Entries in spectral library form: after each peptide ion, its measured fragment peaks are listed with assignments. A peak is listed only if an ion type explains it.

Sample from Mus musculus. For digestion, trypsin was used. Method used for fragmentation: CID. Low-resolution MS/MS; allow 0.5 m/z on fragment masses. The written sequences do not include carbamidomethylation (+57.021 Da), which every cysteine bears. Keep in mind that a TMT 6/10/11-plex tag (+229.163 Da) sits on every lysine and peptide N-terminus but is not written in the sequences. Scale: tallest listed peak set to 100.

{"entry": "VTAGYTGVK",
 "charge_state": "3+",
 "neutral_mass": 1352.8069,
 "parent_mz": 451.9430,
 "MZ": [445.91, 489.77, 376.13, 411.74, 440.17, 431.24, 475.23, 532.15, 377.12, 317.18, 721.35, 533.14, 238.15, 480.61, 476.20, 266.72],
 "i": [100.0, 92.0, 52.6, 27.7, 25.6, 18.3, 15.4, 12.6, 6.8, 6.5, 4.3, 2.8, 2.6, 2.5, 2.5, 2.2],
 "annotation": ["precursor-H2O+++", "b8++", "y1", "b6++", "b7++", "b7-H2O++", "y2", "y3", "y1 isotope", "y4++", "b5", "y3 isotope", "y2++", "b8-H2O++", "y2 isotope", "y3++"]}
Est. probability: 99%

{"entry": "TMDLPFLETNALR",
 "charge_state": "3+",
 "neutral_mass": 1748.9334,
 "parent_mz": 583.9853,
 "MZ": [577.83, 687.36, 524.30, 574.11, 530.70, 703.22, 731.79, 467.78, 690.12, 934.33, 639.29, 788.25, 394.20, 473.12, 408.76, 574.98, 288.15, 685.27, 691.07, 359.11, 704.22, 935.39],
 "i": [100.0, 93.6, 53.8, 32.1, 31.9, 31.2, 30.2, 27.2, 22.9, 22.6, 20.4, 19.7, 14.7, 14.2, 11.3, 10.6, 5.6, 5.1, 4.6, 4.0, 2.7, 2.2],
 "annotation": ["precursor-H2O+++", "b10-H2O++", "b7++", "y5", "y9++", "y6", "b11++", "b6++", "b4", "b6", "b9++", "b12++", "b5++", "y4", "y7++", "y5 isotope", "y2", "y6-H2O", "b4 isotope", "y3", "y6 isotope", "b6 isotope"]}
Est. probability: 99%

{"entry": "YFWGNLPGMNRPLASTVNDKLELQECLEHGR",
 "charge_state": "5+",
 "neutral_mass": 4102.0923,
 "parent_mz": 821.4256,
 "MZ": [897.27, 1010.27, 898.33, 726.14, 783.21, 611.22, 784.27, 540.20, 369.18],
 "i": [100.0, 82.9, 47.0, 25.8, 25.6, 15.7, 15.3, 14.9, 14.3],
 "annotation": ["b5", "b6 or y8-H2O", "b5 isotope", "b3", "b4", "y5", "b4 isotope", "b2", "y3"]}
Est. probability: 99%

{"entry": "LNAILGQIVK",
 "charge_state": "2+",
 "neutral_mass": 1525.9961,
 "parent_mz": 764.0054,
 "MZ": [773.39, 754.35, 641.26, 886.34, 376.27, 1151.58, 475.28, 1052.43, 528.22, 1184.62, 939.34, 588.32, 999.48, 457.19, 811.28, 1070.56, 716.26, 343.22, 500.21, 887.46, 642.31, 613.30, 1152.72, 315.23, 940.38, 1185.75, 812.45, 717.32, 377.18, 726.39],
 "i": [100.0, 96.1, 94.2, 90.9, 66.5, 59.3, 57.8, 54.5, 51.9, 50.9, 45.4, 35.5, 31.9, 26.8, 24.6, 22.7, 17.7, 17.7, 14.5, 14.2, 13.7, 10.7, 8.0, 7.6, 6.7, 6.2, 5.9, 5.9, 5.7, 5.0],
 "annotation": ["y5", "b5", "b4", "y6", "y1", "b9", "y2", "b8", "b3", "y9", "b7", "y3", "y7", "b2", "b6", "y8", "y4", "b1", "a3", "y6 isotope", "b4 isotope", "a4", "b9 isotope", "a1", "b7 isotope", "y9 isotope", "b6 isotope", "y4 isotope", "y1 isotope", "a5"]}
Est. probability: 99%

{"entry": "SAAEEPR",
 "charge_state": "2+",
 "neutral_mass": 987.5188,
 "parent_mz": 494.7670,
 "MZ": [717.43, 272.23, 485.96, 459.60, 588.16, 401.18, 175.06, 441.28, 255.20, 254.16, 589.05, 431.22, 402.28],
 "i": [100.0, 72.2, 37.7, 14.7, 13.3, 6.8, 6.4, 4.8, 4.5, 3.8, 3.6, 2.0, 1.3],
 "annotation": ["b5", "y2", "precursor-H2O++", "b3", "b4", "y3", "y1", "b3-H2O", "y2-NH3", "y2-H2O", "b4 isotope", "a3", "y3 isotope"]}
Est. probability: 98%